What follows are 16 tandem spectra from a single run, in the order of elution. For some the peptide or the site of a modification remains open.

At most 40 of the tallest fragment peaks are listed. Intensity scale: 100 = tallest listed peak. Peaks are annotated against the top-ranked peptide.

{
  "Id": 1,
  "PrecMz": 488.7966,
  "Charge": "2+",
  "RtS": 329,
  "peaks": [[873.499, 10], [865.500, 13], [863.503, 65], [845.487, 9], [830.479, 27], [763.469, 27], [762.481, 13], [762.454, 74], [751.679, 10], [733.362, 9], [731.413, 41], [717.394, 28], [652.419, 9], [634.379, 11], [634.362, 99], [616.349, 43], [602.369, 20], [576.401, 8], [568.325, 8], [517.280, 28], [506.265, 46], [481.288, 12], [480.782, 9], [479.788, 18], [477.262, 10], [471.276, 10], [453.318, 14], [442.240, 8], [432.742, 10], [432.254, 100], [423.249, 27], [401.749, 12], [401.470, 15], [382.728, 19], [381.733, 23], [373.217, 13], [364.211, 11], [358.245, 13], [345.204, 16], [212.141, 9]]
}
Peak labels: 506.265 is y4; 634.362 is y5; 762.454 is y6; 381.733 is y6^2; 863.503 is y7; 432.254 is y7^2; 602.369 is b5; 731.413 is b6; 830.479 is b7; 616.349 is y5-H2O; 373.217 is y6-NH3^2; 845.487 is y7-H2O; 423.249 is y7-H2O^2; 453.318 is b4-H2O; 479.788 is prec-H2O^2; 358.245 is internal-TKK; 517.280 is internal-KKME
Putative IDs:
- LTKKMEVK	99%
Calculated monoisotopic mass: 975.5787 Da
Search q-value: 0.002
Protein match: 2',3'-cyclic-nucleotide 3'-phosphodiesterase (Cnp, P16330)
Position in protein: 383-390
Organism: Mus musculus

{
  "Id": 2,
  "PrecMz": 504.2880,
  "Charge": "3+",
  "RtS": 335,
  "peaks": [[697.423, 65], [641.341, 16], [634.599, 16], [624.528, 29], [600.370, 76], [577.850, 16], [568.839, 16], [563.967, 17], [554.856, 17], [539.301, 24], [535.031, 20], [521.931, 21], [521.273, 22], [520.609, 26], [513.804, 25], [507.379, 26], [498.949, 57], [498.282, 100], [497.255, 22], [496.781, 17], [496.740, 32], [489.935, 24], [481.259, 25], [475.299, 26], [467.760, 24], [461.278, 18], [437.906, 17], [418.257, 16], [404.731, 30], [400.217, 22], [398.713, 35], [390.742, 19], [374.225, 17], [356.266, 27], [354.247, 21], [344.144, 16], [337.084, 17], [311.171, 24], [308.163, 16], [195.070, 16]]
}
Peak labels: 600.370 is y5; 697.423 is y6; 418.257 is y11^3; 404.731 is y7-H2O^2; 568.839 is y10-NH3^2; 398.713 is b7-H2O^2; 498.282 is prec-H2O^3; 354.247 is internal-PKK; 356.266 is internal-KKV
Putative IDs:
- EEVKAKEPPKKVE	60%

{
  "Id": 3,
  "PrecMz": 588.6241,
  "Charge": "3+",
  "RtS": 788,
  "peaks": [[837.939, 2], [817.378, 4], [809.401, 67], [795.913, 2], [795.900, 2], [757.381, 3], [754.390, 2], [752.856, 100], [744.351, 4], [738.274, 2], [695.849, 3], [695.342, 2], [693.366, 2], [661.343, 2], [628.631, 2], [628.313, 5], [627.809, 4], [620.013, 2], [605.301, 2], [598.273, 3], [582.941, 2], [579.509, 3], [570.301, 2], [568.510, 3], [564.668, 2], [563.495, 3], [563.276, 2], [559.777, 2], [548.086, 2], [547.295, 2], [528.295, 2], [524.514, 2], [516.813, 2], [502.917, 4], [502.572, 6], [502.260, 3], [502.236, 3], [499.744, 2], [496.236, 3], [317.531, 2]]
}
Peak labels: 757.381 is y13^2; 605.301 is b5; 817.378 is b7; 695.342 is b12^2; 752.856 is b13^2; 809.401 is b14^2; 744.351 is b13-NH3^2; 582.941 is prec-NH3^3; 695.849 is b12^2 M+1
Putative IDs:
- YSPRTPDRVSETDIQ	90%
Calculated monoisotopic mass: 1762.8486 Da
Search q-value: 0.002
Protein match: Neuroendocrine protein 7B2 (Scg5, P12961)
Position in protein: 27-41
Organism: Mus musculus

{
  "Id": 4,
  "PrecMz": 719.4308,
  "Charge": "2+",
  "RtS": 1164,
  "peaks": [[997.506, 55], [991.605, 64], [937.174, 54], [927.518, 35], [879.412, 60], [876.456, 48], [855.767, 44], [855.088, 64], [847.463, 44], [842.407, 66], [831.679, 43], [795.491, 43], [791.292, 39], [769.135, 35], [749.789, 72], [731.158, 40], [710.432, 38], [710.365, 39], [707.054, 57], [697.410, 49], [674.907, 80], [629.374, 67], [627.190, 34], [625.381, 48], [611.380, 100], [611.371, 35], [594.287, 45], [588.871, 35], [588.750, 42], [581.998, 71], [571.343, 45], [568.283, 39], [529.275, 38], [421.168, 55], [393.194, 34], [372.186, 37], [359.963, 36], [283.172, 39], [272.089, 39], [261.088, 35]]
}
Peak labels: 927.518 is y9; 625.381 is b5; 795.491 is b7; 991.605 is b9; 674.907 is b12^2; 710.432 is prec-H2O^2
Putative IDs:
- RLIQNLGPVKTQA	90%
Calculated monoisotopic mass: 1436.8463 Da
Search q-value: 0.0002
Protein match: Inositol polyphosphate 1-phosphatase (Inpp1, P49442)
Position in protein: 384-396
Organism: Mus musculus

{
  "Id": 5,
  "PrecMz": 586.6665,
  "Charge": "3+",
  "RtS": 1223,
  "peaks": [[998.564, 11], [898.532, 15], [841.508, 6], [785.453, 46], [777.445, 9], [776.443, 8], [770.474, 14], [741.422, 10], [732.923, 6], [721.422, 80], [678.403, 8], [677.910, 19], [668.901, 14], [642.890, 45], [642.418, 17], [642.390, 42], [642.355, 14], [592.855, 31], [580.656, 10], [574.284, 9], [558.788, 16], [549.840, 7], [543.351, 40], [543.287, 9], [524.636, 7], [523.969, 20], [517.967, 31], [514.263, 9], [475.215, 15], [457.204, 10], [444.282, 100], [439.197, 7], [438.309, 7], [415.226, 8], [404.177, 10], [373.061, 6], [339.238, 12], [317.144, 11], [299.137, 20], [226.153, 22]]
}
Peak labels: 444.282 is y4; 543.351 is y5; 642.418 is y6; 770.474 is y8; 841.508 is y9; 898.532 is y10; 592.855 is y13^2; 642.390 is y14^2; 677.910 is y15^2; 721.422 is y16^2; 785.453 is y17^2; 523.969 is y17^3; 317.144 is b3; 404.177 is b4; 475.215 is b5; 574.284 is b6; 558.788 is b13^2; 668.901 is y15-H2O^2; 776.443 is y17-H2O^2; 299.137 is b3-H2O; 457.204 is b5-H2O; 514.263 is b12-H2O^2; 580.656 is prec-H2O^3; 226.153 is internal-PK; 339.238 is internal-PKL; 438.309 is internal-VPKL; 642.890 is y14^2 M+1
Putative IDs:
- STQSAVSKAGAGAVVPKLS	99%
Calculated monoisotopic mass: 1756.9683 Da
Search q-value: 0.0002
Protein match: NADH dehydrogenase [ubiquinone] iron-sulfur protein 7, mitochondrial (Ndufs7, Q9DC70)
Position in protein: 46-64
Organism: Mus musculus

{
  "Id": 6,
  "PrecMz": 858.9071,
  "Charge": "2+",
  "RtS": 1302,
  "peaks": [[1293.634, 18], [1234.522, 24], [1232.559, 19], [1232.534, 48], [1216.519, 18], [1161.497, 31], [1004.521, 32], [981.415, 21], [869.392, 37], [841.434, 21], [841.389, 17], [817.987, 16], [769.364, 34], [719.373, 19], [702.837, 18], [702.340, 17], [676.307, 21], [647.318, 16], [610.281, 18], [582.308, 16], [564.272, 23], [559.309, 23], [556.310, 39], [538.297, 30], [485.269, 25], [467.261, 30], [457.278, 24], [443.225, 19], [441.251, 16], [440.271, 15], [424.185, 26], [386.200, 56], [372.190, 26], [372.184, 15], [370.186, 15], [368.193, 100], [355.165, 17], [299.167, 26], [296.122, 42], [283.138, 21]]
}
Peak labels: 296.122 is y2; 424.185 is y3; 869.392 is y7; 1161.497 is y9; 1232.534 is y10; 299.167 is b3; 386.200 is b4; 485.269 is b5; 556.310 is b6; 719.373 is b7; 1004.521 is b9; 1293.634 is b12; 647.318 is b12^2; 981.415 is y8-NH3; 368.193 is b4-H2O; 467.261 is b5-H2O; 538.297 is b6-H2O; 702.340 is b7-NH3; 702.837 is b13-NH3^2; 457.278 is a5; 372.190 is internal-NSVA
Putative IDs:
- ALNSVAYERSAMQNY	99%
Calculated monoisotopic mass: 1715.7937 Da
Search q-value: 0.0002
Protein match: Protachykinin-1 (Tac1, P41539)
Position in protein: 111-125
Organism: Mus musculus

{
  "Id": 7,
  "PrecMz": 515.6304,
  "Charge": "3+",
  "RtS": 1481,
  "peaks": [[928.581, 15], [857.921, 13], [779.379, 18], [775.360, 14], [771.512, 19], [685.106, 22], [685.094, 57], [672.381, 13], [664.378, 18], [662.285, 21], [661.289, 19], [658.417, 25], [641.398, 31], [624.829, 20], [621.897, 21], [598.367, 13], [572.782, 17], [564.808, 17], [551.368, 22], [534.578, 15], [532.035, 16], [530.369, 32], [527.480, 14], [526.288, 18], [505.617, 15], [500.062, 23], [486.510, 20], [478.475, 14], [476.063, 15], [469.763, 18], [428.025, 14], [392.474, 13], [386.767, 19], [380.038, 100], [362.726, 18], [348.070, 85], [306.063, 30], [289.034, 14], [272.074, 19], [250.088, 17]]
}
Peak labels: 530.369 is y5; 771.512 is y7; 621.897 is y11^2; 661.289 is b5; 641.398 is y6-NH3
Putative IDs:
- (ac)-MEKTELIQKAKLA	90%
Calculated monoisotopic mass: 1543.8644 Da
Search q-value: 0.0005
Protein match: 14-3-3 protein theta (Ywhaq, P68254)
Position in protein: 1-13
Organism: Mus musculus

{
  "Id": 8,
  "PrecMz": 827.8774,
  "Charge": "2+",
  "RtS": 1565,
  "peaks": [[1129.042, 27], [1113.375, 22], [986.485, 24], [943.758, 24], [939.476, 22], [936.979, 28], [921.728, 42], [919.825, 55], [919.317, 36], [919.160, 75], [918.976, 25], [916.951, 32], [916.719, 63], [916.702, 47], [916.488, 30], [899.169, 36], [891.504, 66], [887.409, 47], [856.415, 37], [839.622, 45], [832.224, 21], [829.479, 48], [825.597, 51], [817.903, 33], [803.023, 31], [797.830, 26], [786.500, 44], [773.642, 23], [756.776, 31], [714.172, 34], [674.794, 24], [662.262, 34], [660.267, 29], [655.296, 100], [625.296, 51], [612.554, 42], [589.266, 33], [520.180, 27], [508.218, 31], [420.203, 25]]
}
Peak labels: 520.180 is y4; 662.262 is y6; 655.296 is b6
Putative IDs:
- ALEPEDLPQAAEQDE	60%

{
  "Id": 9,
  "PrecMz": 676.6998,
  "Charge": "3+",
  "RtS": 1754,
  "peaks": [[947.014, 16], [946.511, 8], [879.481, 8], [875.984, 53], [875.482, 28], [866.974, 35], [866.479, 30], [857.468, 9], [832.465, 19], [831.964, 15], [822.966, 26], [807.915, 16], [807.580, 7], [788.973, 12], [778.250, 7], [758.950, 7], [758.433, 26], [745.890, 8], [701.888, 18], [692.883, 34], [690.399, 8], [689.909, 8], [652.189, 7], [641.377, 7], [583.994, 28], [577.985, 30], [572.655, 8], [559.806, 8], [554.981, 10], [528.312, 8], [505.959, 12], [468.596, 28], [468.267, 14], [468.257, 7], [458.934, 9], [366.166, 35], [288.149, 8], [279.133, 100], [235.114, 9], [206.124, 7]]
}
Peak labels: 279.133 is y2; 366.166 is y3; 235.114 is b2; 701.888 is b14^2; 758.433 is b15^2; 831.964 is b16^2; 875.482 is b17^2; 288.149 is b3-H2O; 692.883 is b14-H2O^2; 822.966 is b16-H2O^2; 866.479 is b17-H2O^2; 866.974 is b17-NH3^2; 832.465 is b16^2 M+1; 875.984 is b17^2 M+1
Putative IDs:
- HPAPGPIRTAHGPILFSPY	90%
Calculated monoisotopic mass: 2027.0741 Da
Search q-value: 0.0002

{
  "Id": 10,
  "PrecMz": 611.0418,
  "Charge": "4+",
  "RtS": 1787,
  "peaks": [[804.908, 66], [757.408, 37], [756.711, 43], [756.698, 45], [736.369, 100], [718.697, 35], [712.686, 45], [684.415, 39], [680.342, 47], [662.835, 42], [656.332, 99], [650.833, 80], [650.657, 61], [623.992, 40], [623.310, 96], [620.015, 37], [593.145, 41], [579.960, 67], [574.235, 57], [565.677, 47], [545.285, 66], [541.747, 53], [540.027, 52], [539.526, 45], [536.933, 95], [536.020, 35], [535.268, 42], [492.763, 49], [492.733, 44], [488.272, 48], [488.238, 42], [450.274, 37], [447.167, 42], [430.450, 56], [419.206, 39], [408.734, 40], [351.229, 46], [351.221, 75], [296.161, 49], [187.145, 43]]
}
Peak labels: 351.221 is y6^2; 408.734 is y7^2; 545.285 is y10^2; 650.833 is y12^2; 736.369 is y14^2; 804.908 is y15^2; 536.933 is y15^3; 623.310 is y17^3; 656.332 is y18^3; 756.698 is y20^3; 574.235 is b4; 684.415 is y6-NH3; 447.167 is a3
Putative IDs:
- (ac)-MDWVMKHNGPNDASDGTVRLR	90%
Calculated monoisotopic mass: 2440.1376 Da
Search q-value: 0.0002
Protein match: Heterogeneous nuclear ribonucleoprotein H3 (Hnrnph3, D3Z3N4)
Position in protein: 1-21
Organism: Mus musculus

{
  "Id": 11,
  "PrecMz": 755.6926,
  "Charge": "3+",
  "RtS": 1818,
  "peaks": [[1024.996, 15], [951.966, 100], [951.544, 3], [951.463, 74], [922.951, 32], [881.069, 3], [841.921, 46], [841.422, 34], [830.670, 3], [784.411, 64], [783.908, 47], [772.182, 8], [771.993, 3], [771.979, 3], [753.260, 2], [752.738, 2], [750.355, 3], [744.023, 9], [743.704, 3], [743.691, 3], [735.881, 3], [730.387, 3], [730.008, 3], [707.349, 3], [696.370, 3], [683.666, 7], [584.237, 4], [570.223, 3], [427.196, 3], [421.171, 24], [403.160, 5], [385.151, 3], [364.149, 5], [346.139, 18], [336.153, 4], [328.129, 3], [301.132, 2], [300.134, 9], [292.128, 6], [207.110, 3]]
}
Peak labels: 783.908 is y12^2; 841.422 is y13^2; 922.951 is y14^2; 951.463 is y15^2; 1024.996 is y16^2; 683.666 is y16^3; 364.149 is b3; 421.171 is b4; 584.237 is b5; 346.139 is b3-H2O; 403.160 is b4-H2O; 336.153 is a3; 292.128 is internal-SFG; 784.411 is y12^2 M+1; 841.921 is y13^2 M+1; 951.966 is y15^2 M+1
Putative IDs:
- (ac)-SSFGYDPYFSTSYKRRYV	90%
Calculated monoisotopic mass: 2264.0538 Da
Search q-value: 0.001
Protein match: Neurofilament light polypeptide (Nefl, P08551)
Position in protein: 2-19
Organism: Mus musculus

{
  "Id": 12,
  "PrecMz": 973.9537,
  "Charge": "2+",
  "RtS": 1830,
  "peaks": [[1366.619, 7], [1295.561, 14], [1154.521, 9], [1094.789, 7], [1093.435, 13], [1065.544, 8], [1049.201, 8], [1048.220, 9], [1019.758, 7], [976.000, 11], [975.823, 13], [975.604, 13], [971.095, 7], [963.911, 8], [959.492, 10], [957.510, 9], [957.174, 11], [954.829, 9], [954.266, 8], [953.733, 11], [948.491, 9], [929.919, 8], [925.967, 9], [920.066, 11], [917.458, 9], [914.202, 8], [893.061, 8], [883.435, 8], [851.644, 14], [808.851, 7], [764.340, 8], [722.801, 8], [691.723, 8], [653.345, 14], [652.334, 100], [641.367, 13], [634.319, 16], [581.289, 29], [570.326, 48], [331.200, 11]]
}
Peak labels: 331.200 is y3; 570.326 is y6; 641.367 is y7; 1366.619 is y14; 581.289 is b6; 652.334 is b7; 634.319 is b7-H2O
Putative IDs:
- ASDPPLAPDDDPDAPAAQLA	90%
Calculated monoisotopic mass: 1945.8905 Da
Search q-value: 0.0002
Protein match: ProSAAS (Pcsk1n, Q9QXV0)
Position in protein: 118-137
Organism: Mus musculus

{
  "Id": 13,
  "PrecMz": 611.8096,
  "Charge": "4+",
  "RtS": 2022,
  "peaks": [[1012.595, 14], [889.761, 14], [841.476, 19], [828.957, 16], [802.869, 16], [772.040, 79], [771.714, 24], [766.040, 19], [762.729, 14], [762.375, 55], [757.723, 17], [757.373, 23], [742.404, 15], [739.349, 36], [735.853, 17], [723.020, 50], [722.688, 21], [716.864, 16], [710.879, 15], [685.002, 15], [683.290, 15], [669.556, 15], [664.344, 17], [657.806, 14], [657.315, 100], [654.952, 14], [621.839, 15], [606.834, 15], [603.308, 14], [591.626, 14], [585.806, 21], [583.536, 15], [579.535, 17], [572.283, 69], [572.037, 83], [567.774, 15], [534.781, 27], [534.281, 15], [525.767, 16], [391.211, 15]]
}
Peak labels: 534.281 is b8^2; 657.315 is b10^2; 802.869 is b12^2; 722.688 is b17^3; 771.714 is b18^3; 525.767 is b8-NH3^2; 723.020 is b17^3 M+1
Putative IDs:
- RVGRPEWWMDYQKRYGGFL	90%
Calculated monoisotopic mass: 2443.2008 Da
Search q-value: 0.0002
Protein match: Proenkephalin-A (Penk, P22005)
Position in protein: 217-235
Organism: Mus musculus

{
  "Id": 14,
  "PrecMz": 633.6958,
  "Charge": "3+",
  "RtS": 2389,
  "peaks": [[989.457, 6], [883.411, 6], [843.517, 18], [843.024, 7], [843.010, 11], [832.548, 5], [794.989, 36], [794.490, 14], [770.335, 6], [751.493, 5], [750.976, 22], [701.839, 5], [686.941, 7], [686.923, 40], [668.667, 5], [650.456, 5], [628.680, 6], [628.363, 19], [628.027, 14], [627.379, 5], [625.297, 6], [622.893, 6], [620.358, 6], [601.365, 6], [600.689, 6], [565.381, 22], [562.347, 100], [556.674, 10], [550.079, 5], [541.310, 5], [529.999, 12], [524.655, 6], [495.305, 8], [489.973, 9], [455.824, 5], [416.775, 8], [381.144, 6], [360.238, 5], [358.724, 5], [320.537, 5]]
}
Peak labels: 360.238 is y5^2; 832.548 is y6; 416.775 is y6^2; 565.381 is y9^2; 622.893 is y10^2; 686.923 is y11^2; 750.976 is y12^2; 794.490 is y13^2; 843.010 is y14^2; 562.347 is y14^3; 600.689 is y15^3; 770.335 is b7; 883.411 is b8; 381.144 is b4-H2O; 628.027 is prec-NH3^3; 628.363 is prec-NH3^3 M+1; 843.517 is y14^2 M+1
Putative IDs:
- (ac)-GDPSKQDILAIFKRLR	99%
Calculated monoisotopic mass: 1898.0738 Da
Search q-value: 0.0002
Protein match: ADP-ribosylation factor GTPase-activating protein 3 (Arfgap3, Q9D8S3)
Position in protein: 2-17
Organism: Mus musculus

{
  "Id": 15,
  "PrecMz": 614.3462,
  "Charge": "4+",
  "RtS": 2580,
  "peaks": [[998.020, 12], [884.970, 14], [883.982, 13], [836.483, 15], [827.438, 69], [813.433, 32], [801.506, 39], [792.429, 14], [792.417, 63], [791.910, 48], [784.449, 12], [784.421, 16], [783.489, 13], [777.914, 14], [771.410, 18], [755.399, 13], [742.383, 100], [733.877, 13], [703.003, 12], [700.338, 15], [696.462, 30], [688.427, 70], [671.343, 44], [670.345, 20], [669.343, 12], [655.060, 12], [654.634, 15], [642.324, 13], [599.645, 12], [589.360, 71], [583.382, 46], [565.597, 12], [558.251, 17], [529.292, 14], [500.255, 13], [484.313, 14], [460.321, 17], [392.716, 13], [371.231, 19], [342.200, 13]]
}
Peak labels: 460.321 is y4; 589.360 is y5; 688.427 is y6; 801.506 is y7; 558.251 is b5; 671.343 is b6; 784.421 is b7; 392.716 is b7^2; 742.383 is b14^2; 791.910 is b15^2; 827.438 is b16^2; 883.982 is b17^2; 998.020 is b19^2; 783.489 is y7-H2O; 733.877 is b14-NH3^2; 371.231 is internal-EKL; 484.313 is internal-EKLL; 792.417 is b15^2 M+1
Putative IDs:
- GKDQELLEAARTGNVALVEKLLS	90%
Calculated monoisotopic mass: 2453.3490 Da
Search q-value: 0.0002
Protein match: Ankyrin repeat and sterile alpha motif domain-containing protein 1B (Anks1b, Q8BIZ1)
Position in protein: 2-24
Organism: Mus musculus

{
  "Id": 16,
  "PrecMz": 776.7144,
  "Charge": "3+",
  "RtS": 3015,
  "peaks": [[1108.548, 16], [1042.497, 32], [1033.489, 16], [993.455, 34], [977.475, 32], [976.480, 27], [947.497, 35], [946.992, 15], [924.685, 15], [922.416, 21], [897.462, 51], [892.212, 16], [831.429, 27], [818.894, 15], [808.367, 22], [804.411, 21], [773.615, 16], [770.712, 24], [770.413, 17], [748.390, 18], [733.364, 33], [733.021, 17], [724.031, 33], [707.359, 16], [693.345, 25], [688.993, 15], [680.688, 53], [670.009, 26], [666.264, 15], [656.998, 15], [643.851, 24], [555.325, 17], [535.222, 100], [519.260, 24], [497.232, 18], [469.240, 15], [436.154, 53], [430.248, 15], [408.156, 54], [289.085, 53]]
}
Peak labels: 693.345 is y7; 808.367 is y8; 519.260 is y10^2; 1108.548 is y11; 897.462 is y18^2; 946.992 is y19^2; 680.688 is y20^3; 289.085 is b2; 436.154 is b3; 535.222 is b4; 666.264 is b5; 922.416 is b7; 993.455 is b8; 497.232 is b8^2; 976.480 is b18^2; 1033.489 is b19-NH3^2; 408.156 is a3; 770.712 is prec-H2O^3; 430.248 is internal-GKML
Putative IDs:
- (ac)-MDFVMKQALGGATKDMGKMLGG	99%
Calculated monoisotopic mass: 2327.1146 Da
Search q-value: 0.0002
Protein match: Complexin-2 (Cplx2, P84086)
Position in protein: 1-22
Organism: Mus musculus

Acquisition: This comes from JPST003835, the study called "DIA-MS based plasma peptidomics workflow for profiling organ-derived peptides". Sample origin: Mus musculus. Conditions of this sample: material: cerebellum; extract: endogenous peptide extract. No protease digestion was performed before the peptides were measured. The mass spectrometer was timsTOF HT.